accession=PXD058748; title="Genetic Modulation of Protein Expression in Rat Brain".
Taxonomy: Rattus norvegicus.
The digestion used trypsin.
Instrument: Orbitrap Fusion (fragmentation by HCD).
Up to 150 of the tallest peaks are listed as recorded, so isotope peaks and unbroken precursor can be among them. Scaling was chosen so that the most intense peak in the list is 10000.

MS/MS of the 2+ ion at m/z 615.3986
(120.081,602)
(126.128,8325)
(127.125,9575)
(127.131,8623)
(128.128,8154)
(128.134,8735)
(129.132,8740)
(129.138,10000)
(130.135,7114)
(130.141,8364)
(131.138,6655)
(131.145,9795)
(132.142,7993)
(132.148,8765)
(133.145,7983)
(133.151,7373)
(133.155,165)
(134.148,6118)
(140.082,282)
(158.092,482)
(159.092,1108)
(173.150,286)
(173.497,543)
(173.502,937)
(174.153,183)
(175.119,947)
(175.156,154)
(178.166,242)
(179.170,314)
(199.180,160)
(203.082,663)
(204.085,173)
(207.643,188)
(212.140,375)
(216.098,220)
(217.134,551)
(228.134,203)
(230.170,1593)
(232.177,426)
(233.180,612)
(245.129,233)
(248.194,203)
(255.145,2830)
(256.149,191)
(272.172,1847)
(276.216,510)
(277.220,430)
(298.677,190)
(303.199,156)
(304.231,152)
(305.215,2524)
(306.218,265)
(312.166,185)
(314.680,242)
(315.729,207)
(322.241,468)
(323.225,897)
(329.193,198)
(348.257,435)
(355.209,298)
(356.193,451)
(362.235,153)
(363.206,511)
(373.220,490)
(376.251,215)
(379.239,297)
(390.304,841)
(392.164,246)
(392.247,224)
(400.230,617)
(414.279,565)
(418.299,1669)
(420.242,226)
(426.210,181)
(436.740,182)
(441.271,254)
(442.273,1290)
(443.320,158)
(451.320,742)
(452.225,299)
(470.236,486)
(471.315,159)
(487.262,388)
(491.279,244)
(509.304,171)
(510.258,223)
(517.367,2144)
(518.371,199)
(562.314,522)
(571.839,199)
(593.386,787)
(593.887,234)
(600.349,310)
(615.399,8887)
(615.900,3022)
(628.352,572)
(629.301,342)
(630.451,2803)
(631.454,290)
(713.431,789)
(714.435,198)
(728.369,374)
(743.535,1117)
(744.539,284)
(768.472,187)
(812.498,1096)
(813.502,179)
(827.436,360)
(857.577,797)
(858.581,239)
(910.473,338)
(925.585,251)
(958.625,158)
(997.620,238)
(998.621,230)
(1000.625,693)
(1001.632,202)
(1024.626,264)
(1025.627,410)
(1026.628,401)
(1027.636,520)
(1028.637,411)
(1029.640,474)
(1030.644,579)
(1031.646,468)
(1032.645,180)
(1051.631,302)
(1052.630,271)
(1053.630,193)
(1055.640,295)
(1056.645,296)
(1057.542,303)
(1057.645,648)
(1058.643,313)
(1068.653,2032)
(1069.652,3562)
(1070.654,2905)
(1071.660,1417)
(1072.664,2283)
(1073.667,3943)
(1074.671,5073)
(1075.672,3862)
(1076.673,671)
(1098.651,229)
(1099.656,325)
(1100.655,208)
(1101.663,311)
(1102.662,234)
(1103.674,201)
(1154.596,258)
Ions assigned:
175.12,y_1
272.17,y_2
373.22,y_3
487.26,y_4
600.35,y_5
713.43,y_6
812.50,y_7
418.30,b_1
517.37,b_2
630.45,b_3
743.54,b_4
857.58,b_5
958.63,b_6
158.09,y_1-NH3
255.15,y_2-NH3
355.21,y_3-H2O
356.19,y_3-NH3
470.24,y_4-NH3
390.30,a_1
615.40,precursor 2+
305.22,tag ion
126.13,tag reporter
127.13,tag reporter
127.13,tag reporter
128.13,tag reporter
128.13,tag reporter
129.13,tag reporter
129.14,tag reporter
130.14,tag reporter
130.14,tag reporter
131.14,tag reporter
131.15,tag reporter
132.14,tag reporter
132.15,tag reporter
133.15,tag reporter
133.15,tag reporter
133.16,tag reporter
134.15,tag reporter
256.15,y_2-NH3 iso1
306.22,tag ion iso1
518.37,b_2 iso1
615.90,precursor 2+ iso1
631.45,b_3 iso1
714.44,y_6 iso1
744.54,b_4 iso1
813.50,y_7 iso1
858.58,b_5 iso1
Call: (tmtpro)-LVLINTPR
Conf.: almost certain
Molecular formula: C50[13C]7H101N13[15N]2O14 | Monoisotopic mass: 1228.7828 Da | Error: -0.1 ppm | Share of listed intensity explained: 74% | Cleavages seen: 7 of 7 | Taxon: Rattus norvegicus